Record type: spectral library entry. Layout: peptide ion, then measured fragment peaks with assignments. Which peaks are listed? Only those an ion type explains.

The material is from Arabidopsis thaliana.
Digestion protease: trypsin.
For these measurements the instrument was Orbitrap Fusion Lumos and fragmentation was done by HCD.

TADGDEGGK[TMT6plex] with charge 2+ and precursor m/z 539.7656
145.06 3 int. DG-CO
145.10 49 a2
159.08 2 int. AD-CO
173.06 10 int. DG
173.09 28 b2
187.07 5 int. AD
217.08 2 int. DE-CO
230.17 14 cleaved tag
244.09 2 int. ADG
245.08 6 int. DE
270.11 5 b3-H2O
288.08 19 int. DGD
288.12 11 b3
301.18 2 y4-H2O^2
302.10 2 int. GDE
327.13 2 b4-H2O
358.69 2 y5-H2O^2
359.12 4 int. ADGD
376.28 16 y1
387.20 2 y6-H2O^2
433.30 30 y2
442.16 4 b5-H2O
460.17 3 b5
490.32 100 y3
601.35 16 y4-H2O
619.36 45 y4
716.38 1 y5-H2O
734.39 14 y5
773.40 2 y6-H2O
791.41 29 y6
888.42 5 y7-H2O
906.44 30 y7
Confidence: 99%